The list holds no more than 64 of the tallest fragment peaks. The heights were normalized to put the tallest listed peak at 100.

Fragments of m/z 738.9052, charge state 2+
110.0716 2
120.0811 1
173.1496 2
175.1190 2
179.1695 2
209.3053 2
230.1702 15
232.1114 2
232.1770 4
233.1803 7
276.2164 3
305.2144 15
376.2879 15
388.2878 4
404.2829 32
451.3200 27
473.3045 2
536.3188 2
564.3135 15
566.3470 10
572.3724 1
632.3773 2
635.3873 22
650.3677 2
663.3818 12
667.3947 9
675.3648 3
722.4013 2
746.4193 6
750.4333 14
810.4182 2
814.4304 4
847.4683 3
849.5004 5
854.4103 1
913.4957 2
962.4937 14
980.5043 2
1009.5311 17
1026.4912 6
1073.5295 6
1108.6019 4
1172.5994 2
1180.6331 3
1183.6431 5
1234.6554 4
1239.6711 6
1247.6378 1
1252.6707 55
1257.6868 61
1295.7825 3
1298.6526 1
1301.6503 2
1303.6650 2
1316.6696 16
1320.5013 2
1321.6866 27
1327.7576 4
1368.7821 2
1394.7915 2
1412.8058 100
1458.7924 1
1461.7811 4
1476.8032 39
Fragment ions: 305.21 is cleaved tag, 376.29 is a1, 404.28 is b1, 451.32 is y1, 536.32 is a2, 564.31 is b2, 566.35 is y2, 635.39 is a3, 650.37 is y3-NH3, 663.38 is b3, 667.39 is y3, 746.42 is b4-CH4SO, 750.43 is y4-CH4SO, 810.42 is b4, 814.43 is y4, 847.47 is b5-CH4SO, 849.50 is y5-CH4SO, 913.50 is y5, 962.49 is b6-CH4SO, 1009.53 is y6-CH4SO, 1026.49 is b6, 1073.53 is y6, 1476.80 is prec
ID: (+304.21)-VC(+57.02)VM(+15.99)TDK(+304.21)
P(correct): 0.99
Next best: -
Modifications: a TMTpro tag on the N-terminus, carbamidomethylation on C2, oxidation on M4 and a TMTpro tag on K7
Monoisotopic mass: 1475.7973 Da
Mass error: -1.0 ppm
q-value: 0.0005
Order taken from the database: none

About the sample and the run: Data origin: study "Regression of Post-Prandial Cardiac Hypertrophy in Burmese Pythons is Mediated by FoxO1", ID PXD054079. The sample was taken from Python bivittatus. The sample: material: heart ventricle tissue; mixed: pooled feeding timepoints (TMT multiplex). The proteins were cleaved with trypsin. The instrument in this experiment was Q Exactive HF-X. Charge deconvolution was applied to those fragments whose charge was readable.